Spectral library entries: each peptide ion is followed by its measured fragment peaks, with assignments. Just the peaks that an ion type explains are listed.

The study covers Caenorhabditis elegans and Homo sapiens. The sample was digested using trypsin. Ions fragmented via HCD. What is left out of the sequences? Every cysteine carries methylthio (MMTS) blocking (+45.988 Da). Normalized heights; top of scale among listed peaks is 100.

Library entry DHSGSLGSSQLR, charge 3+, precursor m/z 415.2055
m/z:110.072 rel:54 ann:imm(H); m/z:117.066 rel:14 ann:internal SG-28
m/z:145.061 rel:36 ann:internal SG; m/z:158.093 rel:21 ann:y1-17
m/z:173.128 rel:34 ann:internal SL-28; m/z:175.119 rel:100 ann:y1
m/z:183.113 rel:11 ann:internal SL-18; m/z:201.123 rel:22 ann:internal SL
m/z:216.098 rel:36 ann:internal SQ; m/z:225.098 rel:20 ann:a2
m/z:253.093 rel:94 ann:b2; m/z:271.176 rel:13 ann:y2-17
m/z:288.203 rel:39 ann:y2; m/z:315.171 rel:15 ann:y6-18^2+
m/z:340.126 rel:16 ann:b3; m/z:379.135 rel:12 ann:b4-18
m/z:397.145 rel:22 ann:b4; m/z:399.234 rel:24 ann:y3-17
m/z:456.183 rel:15 ann:a5; m/z:466.168 rel:81 ann:b5-18
m/z:484.179 rel:100 ann:b5; m/z:503.293 rel:85 ann:y4
m/z:579.251 rel:19 ann:b6-18; m/z:590.325 rel:52 ann:y5
m/z:629.334 rel:52 ann:y6-18; m/z:647.346 rel:87 ann:y6
m/z:654.284 rel:18 ann:b7
Confidence: 99%

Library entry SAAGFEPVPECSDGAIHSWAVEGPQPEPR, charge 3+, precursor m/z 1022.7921
m/z:110.072 rel:13 ann:imm(H); m/z:120.081 rel:47 ann:imm(F)
m/z:131.082 rel:11 ann:a2; m/z:159.077 rel:21 ann:b2
m/z:169.134 rel:35 ann:internal PV-28; m/z:175.119 rel:11 ann:y1
m/z:177.102 rel:17 ann:internal GF-28; m/z:197.129 rel:23 ann:internal PV
m/z:205.097 rel:14 ann:internal GF; m/z:212.103 rel:10 ann:b3-18
m/z:227.103 rel:16 ann:internal EP; m/z:230.114 rel:11 ann:b3
m/z:269.125 rel:15 ann:b4-18; m/z:272.172 rel:32 ann:y2
m/z:276.133 rel:12 ann:internal AGF; m/z:277.119 rel:19 ann:internal FE
m/z:287.135 rel:17 ann:b4; m/z:334.141 rel:13 ann:internal GFE
m/z:376.100 rel:10 ann:internal PEC; m/z:405.178 rel:11 ann:internal AGFE
m/z:406.208 rel:22 ann:a5; m/z:416.194 rel:18 ann:b5-18
m/z:434.204 rel:14 ann:b5; m/z:498.267 rel:14 ann:y4
m/z:535.252 rel:9 ann:a6; m/z:545.235 rel:20 ann:b6-18
m/z:563.247 rel:16 ann:b6; m/z:578.158 rel:18 ann:internal PECSD
m/z:723.376 rel:11 ann:y6; m/z:780.399 rel:48 ann:y7
m/z:865.935 rel:9 ann:y16^2+; m/z:909.443 rel:24 ann:y8
m/z:1008.509 rel:17 ann:y9; m/z:1041.462 rel:12 ann:y19^2+
m/z:1079.549 rel:26 ann:y10; m/z:1146.004 rel:10 ann:y21-17^2+
m/z:1154.510 rel:100 ann:y21^2+; m/z:1252.569 rel:39 ann:y23^2+
m/z:1265.624 rel:26 ann:y11; m/z:1308.590 rel:14 ann:y24-17^2+
m/z:1352.664 rel:42 ann:y12; m/z:1489.718 rel:49 ann:y13
m/z:1602.798 rel:12 ann:y14; m/z:1730.865 rel:17 ann:y16
Confidence: 99%

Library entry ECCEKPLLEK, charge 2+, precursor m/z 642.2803
m/z:129.102 rel:100 ann:y1-18; m/z:130.086 rel:37 ann:y1-17
m/z:147.113 rel:51 ann:y1; m/z:183.149 rel:9 ann:internal PL-28
m/z:211.144 rel:19 ann:internal PL; m/z:251.052 rel:40 ann:a2
m/z:258.145 rel:39 ann:y2-18; m/z:261.036 rel:7 ann:b2-18
m/z:276.155 rel:19 ann:y2; m/z:279.047 rel:27 ann:b2
m/z:324.228 rel:16 ann:internal PLL; m/z:389.239 rel:18 ann:y3
m/z:410.032 rel:9 ann:b3-18; m/z:428.043 rel:5 ann:b3
m/z:452.322 rel:8 ann:internal KPLL; m/z:453.270 rel:19 ann:internal PLLE
m/z:503.258 rel:9 ann:y8^2+; m/z:577.755 rel:12 ann:y9^2+
m/z:581.365 rel:16 ann:y5-18; m/z:599.375 rel:73 ann:y5
m/z:633.275 rel:11 ann:precursor-18^2+; m/z:727.469 rel:24 ann:y6
m/z:856.510 rel:11 ann:y7; m/z:877.305 rel:11 ann:b7-18
m/z:1005.510 rel:19 ann:y8
Confidence: 99%